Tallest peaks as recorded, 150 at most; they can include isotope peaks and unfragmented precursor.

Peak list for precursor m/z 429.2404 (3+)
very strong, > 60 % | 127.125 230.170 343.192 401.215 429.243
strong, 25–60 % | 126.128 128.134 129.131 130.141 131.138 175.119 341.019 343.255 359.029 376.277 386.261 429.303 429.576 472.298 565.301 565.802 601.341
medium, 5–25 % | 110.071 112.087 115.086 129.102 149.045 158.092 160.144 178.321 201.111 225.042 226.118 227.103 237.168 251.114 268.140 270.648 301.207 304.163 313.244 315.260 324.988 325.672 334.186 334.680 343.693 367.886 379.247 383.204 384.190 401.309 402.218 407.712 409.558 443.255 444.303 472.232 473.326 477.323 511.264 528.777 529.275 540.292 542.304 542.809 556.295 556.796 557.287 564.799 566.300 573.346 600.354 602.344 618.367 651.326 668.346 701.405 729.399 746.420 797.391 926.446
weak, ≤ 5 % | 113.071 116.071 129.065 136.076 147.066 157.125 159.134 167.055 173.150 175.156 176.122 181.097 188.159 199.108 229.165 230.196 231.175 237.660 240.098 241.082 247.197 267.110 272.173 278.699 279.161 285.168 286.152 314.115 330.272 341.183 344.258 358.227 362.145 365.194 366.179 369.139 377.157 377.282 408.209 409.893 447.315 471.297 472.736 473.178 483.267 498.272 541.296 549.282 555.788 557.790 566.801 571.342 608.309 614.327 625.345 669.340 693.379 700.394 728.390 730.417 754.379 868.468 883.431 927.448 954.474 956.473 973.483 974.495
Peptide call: (+229.16)-LEEQRPER (0.99)
Mods: a TMT 6/10/11-plex tag on the N-terminus
Elemental formula: C51[13C]4H93N16[15N]O18
Explained intensity: 60%
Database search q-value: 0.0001
Measured neutral mass: 1284.699 Da
Ion assignments: 112.087: immonium R-NH3, 126.128: reporter, 127.125: reporter, 128.134: reporter, 129.131: reporter, 130.141: reporter, 131.138: reporter, 158.092: y_1-NH3+, 175.119: y_1+, 176.122: y_1+ isotope, 199.108: internal PE-CO, 201.111: y_3++, 227.103: internal PE, 230.170: cleaved tag, 231.175: cleaved tag isotope, 270.648: y_4-NH3++, 279.161: y_4++, 285.168: internal QR, 286.152: y_2-H2O+, 304.163: y_2+, 315.260: a_1+, 334.186: y_5-H2O++, 334.680: y_5-NH3++, 343.192: y_5++, 343.255: b_1+, 343.693: y_5++ isotope, 344.258: b_1+ isotope, 383.204: y_3-H2O+, 384.190: y_3-NH3+, 401.215: y_3+, 402.218: y_3+ isotope, 407.712: y_6++, 429.243: prec+++, 429.576: prec+++ isotope, 443.255: b_5++, 444.303: a_2+, 472.232: y_7++, 472.298: b_2+, 472.736: y_7++ isotope, 483.267: b_6-NH3++, 511.264: internal EQRP, 540.292: y_4-NH3+, 541.296: y_4-NH3+ isotope, 556.295: b_7++, 556.796: b_7++ isotope, 573.346: a_3+, 601.341: b_3+, 602.344: b_3+ isotope, 668.346: y_5-NH3+, 701.405: a_4+, 729.399: b_4+, 797.391: y_6-NH3+, 868.468: b_5-NH3+

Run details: Species: Homo sapiens. Conditions of this sample: material: cultured cells. Protein cleavage by trypsin. Note that the data were acquired on Orbitrap Fusion Lumos with HCD fragmentation.